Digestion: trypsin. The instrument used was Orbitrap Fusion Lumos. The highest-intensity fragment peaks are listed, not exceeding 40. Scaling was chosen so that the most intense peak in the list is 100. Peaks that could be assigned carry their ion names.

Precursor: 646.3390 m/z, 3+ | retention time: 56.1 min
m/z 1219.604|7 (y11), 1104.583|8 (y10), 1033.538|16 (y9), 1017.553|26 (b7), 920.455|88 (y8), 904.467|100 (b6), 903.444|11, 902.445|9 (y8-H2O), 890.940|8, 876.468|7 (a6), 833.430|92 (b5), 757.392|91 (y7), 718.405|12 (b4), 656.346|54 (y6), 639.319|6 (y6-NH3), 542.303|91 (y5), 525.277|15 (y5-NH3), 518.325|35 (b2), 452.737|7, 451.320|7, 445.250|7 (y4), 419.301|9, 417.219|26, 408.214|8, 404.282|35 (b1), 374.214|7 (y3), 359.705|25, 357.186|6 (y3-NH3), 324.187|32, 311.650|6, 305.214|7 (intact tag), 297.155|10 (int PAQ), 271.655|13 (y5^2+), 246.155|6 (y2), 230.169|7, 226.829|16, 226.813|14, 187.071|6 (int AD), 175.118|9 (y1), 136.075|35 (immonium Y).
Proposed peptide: [TMTpro]-VNEADALYTNPAQAR, 99%
Monoisotopic mass: 1935.9975 Da; Precursor error: -1.2 ppm; Share of listed intensity explained: 82%; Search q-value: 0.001; Cleavage: one end was not made by the enzyme